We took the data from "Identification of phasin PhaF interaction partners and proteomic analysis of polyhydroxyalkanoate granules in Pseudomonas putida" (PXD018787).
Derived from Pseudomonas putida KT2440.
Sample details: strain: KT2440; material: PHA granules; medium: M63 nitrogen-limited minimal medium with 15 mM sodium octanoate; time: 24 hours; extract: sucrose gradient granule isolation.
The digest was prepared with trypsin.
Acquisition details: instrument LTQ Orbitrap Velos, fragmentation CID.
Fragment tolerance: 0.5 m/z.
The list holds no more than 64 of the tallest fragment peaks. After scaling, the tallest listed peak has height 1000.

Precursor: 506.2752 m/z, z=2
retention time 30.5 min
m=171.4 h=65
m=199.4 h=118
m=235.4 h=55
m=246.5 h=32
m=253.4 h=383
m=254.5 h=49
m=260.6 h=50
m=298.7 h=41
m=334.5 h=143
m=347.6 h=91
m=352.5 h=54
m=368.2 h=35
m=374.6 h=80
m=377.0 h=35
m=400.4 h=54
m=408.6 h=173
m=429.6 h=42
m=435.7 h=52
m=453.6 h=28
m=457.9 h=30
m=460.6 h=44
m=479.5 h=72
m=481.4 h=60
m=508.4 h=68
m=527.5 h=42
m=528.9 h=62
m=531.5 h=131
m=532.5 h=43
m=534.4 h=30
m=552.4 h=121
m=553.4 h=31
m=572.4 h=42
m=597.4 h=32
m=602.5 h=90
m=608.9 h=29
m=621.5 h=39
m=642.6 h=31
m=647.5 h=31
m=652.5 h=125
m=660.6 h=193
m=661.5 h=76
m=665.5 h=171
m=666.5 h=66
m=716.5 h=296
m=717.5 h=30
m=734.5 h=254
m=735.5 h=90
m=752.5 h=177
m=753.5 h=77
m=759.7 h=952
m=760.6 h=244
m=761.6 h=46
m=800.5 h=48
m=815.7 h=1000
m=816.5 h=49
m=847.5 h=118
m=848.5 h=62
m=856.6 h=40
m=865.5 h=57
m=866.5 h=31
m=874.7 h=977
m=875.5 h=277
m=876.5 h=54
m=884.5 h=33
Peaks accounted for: y5 at 531.5; y6 at 660.6; y7 at 759.7; y8 at 874.7; b2 at 253.4; b4 at 481.4; b5 at 552.4; b6 at 665.5; b7 at 752.5; b8 at 865.5; y6-H2O at 642.6; y8-H2O at 856.6; b5-H2O at 534.4; b6-H2O at 647.5; b7-H2O at 734.5; b8-H2O at 847.5; y5 iso1 at 532.5; b5 iso1 at 553.4; y6 iso1 at 661.5; b6 iso1 at 666.5; b7-H2O iso1 at 735.5; b7 iso1 at 753.5; y7 iso1 at 760.6; b8-H2O iso1 at 848.5; b8 iso1 at 866.5; y8 iso1 at 875.5
Assignment: HDVEALSIK
Match confidence: 0.99
Mods: none
Chemical formula: C44H74N12O15
Share of listed intensity explained: 58%
Residues the ladder does not order: none